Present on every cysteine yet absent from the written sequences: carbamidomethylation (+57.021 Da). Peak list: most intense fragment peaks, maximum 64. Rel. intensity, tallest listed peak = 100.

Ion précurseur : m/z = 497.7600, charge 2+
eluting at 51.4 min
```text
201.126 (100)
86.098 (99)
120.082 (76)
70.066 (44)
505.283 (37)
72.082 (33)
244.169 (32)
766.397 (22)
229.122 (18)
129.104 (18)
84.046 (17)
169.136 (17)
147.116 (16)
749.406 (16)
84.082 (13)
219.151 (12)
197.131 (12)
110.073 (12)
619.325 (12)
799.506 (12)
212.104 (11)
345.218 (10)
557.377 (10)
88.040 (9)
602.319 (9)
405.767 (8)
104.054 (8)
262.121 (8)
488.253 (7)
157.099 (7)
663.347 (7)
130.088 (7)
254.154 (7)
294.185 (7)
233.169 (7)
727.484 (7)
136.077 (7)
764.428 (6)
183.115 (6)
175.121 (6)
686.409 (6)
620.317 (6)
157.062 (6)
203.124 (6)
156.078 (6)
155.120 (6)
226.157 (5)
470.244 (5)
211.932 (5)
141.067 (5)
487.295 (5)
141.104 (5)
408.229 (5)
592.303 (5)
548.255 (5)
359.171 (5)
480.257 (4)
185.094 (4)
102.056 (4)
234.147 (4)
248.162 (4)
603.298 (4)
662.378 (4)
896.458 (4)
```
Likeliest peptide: DLFNPNFK, 99%
Modifications: none; Monoisotopic mass: 993.4920 Da; Cleavages seen: 6 of 7; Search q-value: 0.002; Source protein: Small ribosomal subunit protein mS23 (MRPS23, Q9Y3D9); Cleavage: one end was not made by the enzyme
Peak assignments: 147.12 (y1); 294.19 (y2); 408.23 (y3); 505.28 (y4); 619.33 (y5); 766.40 (y6); 229.12 (b2); 129.10 (y1-18); 130.09 (y1-17); 488.25 (y4-17); 88.04 (a1); 201.13 (a2); 212.10 (int(NP)); 262.12 (int(FN)); 70.07 (immonium P); 84.08 (immonium K-17); 86.10 (immonium L/I); 120.08 (immonium F)

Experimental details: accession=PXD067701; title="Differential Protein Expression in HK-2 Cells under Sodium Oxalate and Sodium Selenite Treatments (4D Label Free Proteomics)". The biological source of the sample is Homo sapiens. Recorded for this sample: strain: HK-2; material: cells; treatment: sodium oxalate. enzyme=trypsin. These are HCD spectra acquired on Q Exactive.